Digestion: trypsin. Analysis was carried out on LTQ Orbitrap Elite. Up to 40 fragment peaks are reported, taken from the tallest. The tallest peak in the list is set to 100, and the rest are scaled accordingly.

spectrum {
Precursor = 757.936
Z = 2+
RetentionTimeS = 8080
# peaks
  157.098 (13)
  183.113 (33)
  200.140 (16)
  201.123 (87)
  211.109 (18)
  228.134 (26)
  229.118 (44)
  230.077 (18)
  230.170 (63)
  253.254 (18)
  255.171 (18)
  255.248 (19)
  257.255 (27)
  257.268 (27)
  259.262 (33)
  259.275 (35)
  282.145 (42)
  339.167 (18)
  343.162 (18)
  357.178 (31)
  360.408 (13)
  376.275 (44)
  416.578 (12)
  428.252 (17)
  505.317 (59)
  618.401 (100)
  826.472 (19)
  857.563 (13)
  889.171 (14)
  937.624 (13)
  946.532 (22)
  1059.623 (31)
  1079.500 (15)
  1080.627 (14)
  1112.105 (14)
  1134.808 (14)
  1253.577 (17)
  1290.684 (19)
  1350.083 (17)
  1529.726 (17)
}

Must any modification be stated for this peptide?
Yes. Reportable: a TMT 6/10/11-plex tag on K12.

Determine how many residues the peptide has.
12 amino acid residues.

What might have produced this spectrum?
{"EVAGVLDNVLEK[+229.1629]": "almost certain, 99%"}

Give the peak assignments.
376.275 is y1, 505.317 is y2, 618.401 is y3, 946.532 is y6, 1059.623 is y7, 229.118 is b2, 357.178 is b4, 211.109 is b2-H2O, 282.145 is b3-H2O, 339.167 is b4-H2O, 201.123 is a2, 157.098 is internal GV, 228.134 is internal VAG, 230.077 is internal DN, 343.162 is internal LDN, 230.170 is cleaved tag

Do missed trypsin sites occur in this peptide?
Missed sites: 0.